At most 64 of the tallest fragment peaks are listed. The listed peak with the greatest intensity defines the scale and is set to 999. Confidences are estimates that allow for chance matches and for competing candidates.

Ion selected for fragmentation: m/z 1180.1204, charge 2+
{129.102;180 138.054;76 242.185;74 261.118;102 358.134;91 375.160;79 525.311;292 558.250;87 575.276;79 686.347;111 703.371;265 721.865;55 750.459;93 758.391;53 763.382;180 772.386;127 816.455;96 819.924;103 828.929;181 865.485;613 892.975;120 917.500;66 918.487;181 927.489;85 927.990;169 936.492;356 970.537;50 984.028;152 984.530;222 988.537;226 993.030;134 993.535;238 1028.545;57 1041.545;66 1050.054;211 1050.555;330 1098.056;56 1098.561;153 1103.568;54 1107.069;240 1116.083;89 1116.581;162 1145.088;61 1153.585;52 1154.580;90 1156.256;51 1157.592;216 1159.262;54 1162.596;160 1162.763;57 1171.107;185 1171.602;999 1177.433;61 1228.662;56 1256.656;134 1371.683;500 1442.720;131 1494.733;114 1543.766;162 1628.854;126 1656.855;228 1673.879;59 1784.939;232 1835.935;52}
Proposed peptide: APSLRPKDYEVDATLKSLNNQ (99%)
Mods: none | Precursor mass error: +3.5 ppm | Share of listed intensity explained: 85% | Cleavages seen: 15 of 20 | Source protein: Collagen alpha-2(I) chain (COL1A2, P08123) | Protein positions: 1125-1145 | Protein's organism: Homo sapiens | Neutral mass: 2358.226 Da | Residues whose order the peaks leave open: A1-R5, P6-K7
Annotation: 242.185 internal LK; 261.118 y(2); 358.134 y(3)-NH3; 375.160 y(3); 525.311 b(5); 558.250 y(5)-NH3; 575.276 y(5); 686.347 b(12)^2; 703.371 y(6); 721.865 b(13)^2; 750.459 b(7); 763.382 b(14)-H2O^2; 772.386 b(14)^2; 816.455 y(7); 819.924 b(15)-H2O^2; 828.929 b(15)^2; 865.485 b(8); 892.975 b(16)^2; 917.500 y(8); 927.489 b(17)-H2O^2; 927.990 b(17)-H2O^2 isotope; 936.492 b(17)^2; 984.028 b(18)-H2O^2; 984.530 b(18)-H2O^2 isotope; 988.537 y(9); 993.030 b(18)^2; 993.535 b(18)^2 isotope; 1028.545 b(9); 1041.545 b(19)-NH3^2; 1050.054 b(19)^2; 1050.555 b(19)^2 isotope; 1098.561 b(20)-NH3^2; 1103.568 y(10); 1107.069 b(20)^2; 1157.592 b(10); 1171.107 parent-H2O^2; 1171.602 parent-NH3^2; 1228.662 a(11); 1256.656 b(11); 1371.683 b(12); 1442.720 b(13); 1494.733 y(13); 1543.766 b(14); 1628.854 a(15); 1656.855 b(15); 1784.939 b(16)

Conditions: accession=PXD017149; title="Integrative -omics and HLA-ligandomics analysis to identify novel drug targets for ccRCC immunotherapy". Sample from Homo sapiens. Proteolytic digestion was not part of the sample preparation. Measured on LTQ Orbitrap (HCD).